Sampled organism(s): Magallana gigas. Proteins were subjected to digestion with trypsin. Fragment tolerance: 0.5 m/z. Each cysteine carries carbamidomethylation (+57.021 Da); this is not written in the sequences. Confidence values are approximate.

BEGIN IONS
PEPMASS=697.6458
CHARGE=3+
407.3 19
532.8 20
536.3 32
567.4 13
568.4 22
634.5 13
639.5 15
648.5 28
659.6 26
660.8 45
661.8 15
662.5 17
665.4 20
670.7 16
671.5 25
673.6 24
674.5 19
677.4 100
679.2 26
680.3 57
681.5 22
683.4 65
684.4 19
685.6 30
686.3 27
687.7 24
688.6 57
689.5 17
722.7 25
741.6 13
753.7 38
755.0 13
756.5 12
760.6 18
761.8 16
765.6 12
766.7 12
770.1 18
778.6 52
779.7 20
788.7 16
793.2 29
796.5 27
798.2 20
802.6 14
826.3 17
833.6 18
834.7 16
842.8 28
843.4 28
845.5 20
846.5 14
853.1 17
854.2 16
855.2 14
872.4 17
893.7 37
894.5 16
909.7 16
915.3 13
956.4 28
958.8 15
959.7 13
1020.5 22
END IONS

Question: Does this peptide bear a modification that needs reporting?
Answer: None to report.

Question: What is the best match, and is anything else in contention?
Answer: DRGNLDYTEACIFETMR
Certainty: almost certain, 99%
Other possibilities: none close

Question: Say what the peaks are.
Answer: 407.3 is y3, 532.8 is b9^2, 536.3 is y4, 568.4 is b10^2, 648.5 is b11^2, 665.4 is y5-18, 671.5 is b6, 683.4 is y5, 684.4 is y5 isotope, 778.6 is b13^2, 796.5 is y6, 893.7 is b15^2

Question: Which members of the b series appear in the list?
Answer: b6, b9, b10, b11, b13 and b15.

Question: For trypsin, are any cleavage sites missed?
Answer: The peptide has 1, after R2.

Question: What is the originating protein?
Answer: Steroid 21-hydroxylase (A0A8W8IQX7), residues 346 to 362; number of other genes with the same peptide: 4.